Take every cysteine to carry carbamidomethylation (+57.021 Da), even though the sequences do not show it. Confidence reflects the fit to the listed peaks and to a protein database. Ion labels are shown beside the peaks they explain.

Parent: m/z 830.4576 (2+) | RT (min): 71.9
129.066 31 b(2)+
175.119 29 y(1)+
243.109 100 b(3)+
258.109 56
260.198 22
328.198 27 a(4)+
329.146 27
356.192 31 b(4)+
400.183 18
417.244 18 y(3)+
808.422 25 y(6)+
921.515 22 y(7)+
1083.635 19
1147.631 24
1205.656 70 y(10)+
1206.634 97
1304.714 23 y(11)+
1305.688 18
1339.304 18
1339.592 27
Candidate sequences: {"GANLVNGLLYIDLER": 0.99}
Matched intensity: 54%
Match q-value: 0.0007
Residues whose order the peaks leave open: G1-A2, N6-L8, Y10-D12, L13-E14

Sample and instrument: Cleaved with trypsin. Fragment ions were generated by HCD.